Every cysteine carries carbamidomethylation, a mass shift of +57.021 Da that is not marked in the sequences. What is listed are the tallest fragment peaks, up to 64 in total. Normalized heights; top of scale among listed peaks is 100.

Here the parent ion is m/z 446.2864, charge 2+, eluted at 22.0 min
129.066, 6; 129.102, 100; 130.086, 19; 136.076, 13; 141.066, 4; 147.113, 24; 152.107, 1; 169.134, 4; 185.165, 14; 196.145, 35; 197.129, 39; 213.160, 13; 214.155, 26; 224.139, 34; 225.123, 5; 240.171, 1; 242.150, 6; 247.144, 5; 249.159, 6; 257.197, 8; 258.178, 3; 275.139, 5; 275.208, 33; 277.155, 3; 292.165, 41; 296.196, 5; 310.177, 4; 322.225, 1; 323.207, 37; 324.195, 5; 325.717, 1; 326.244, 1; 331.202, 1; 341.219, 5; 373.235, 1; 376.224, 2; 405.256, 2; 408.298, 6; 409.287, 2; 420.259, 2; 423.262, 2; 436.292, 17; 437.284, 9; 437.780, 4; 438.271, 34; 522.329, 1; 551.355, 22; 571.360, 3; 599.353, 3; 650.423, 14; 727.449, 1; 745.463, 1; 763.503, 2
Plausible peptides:
1. QLVIYKK	very high, 99%
Modified residues: none; Chemical formula: C43H74N10O10; Precursor error: -0.8 ppm; Share of listed intensity explained: 79%; Backbone bonds with an ion: 6 of 6
Peak assignments: 147.113 (y1); 275.208 (y2); 438.271 (y3); 551.355 (y4); 650.423 (y5); 325.717 (y5(2+)); 763.503 (y6); 242.150 (b2); 341.219 (b3); 745.463 (b6); 373.235 (b6(2+)); 129.102 (y1-H2O); 130.086 (y1-NH3); 257.197 (y2-H2O); 258.178 (y2-NH3); 420.259 (y3-H2O); 224.139 (b2-H2O); 225.123 (b2-NH3); 323.207 (b3-H2O); 324.195 (b3-NH3); 436.292 (b4-H2O); 599.353 (b5-H2O); 727.449 (b6-H2O); 214.155 (a2); 437.284 (p-H2O(2+)); 185.165 (int LV-CO); 213.160 (int LV); 249.159 (int IY-CO); 277.155 (int IY); 292.165 (int YK); 326.244 (int LVI); 376.224 (int VIY); 136.076 (Imm-Y)

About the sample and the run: Sample details: run type: standard. The peptide ions were fragmented by HCD. Material: synthetic peptides.